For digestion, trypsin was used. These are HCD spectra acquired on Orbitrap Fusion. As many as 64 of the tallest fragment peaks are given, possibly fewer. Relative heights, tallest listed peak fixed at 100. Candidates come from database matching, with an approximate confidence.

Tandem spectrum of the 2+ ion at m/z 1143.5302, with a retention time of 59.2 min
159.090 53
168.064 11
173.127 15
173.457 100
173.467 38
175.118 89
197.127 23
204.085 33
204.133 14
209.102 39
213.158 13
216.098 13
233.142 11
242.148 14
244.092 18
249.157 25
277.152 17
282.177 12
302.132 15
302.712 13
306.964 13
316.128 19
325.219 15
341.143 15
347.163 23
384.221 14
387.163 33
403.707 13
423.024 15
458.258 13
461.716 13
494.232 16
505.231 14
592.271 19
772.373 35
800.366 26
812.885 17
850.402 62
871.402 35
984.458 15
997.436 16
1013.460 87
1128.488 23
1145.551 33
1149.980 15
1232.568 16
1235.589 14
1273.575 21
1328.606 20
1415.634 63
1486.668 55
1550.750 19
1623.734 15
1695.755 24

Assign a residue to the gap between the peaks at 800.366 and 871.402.
Peak-to-peak difference 71.036; matches alanine (A), residue mass 71.037.

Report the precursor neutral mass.
It is 2285.046 Da, since (m/z − 1.00728) × 2 gives that value.

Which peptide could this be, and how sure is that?
YLWEAHASSLDYPTSAFGDR
Confidence: 99%

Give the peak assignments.
175.118 (y1) | 347.163 (y3) | 494.232 (y4) | 850.402 (y8) | 1013.460 (y9) | 1128.488 (y10) | 1328.606 (y12) | 1415.634 (y13) | 1486.668 (y14) | 1623.734 (y15) | 277.152 (b2) | 592.271 (b4) | 800.366 (b6) | 871.402 (b7) | 1273.575 (b11) | 249.157 (a2) | 772.373 (a6) | 209.102 (int(AH)) | 316.128 (int(WE)) | 387.163 (int(WEA)) | 159.090 (immonium W)

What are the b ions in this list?
b2, b4, b6, b7 and b11.

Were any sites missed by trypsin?
It has none.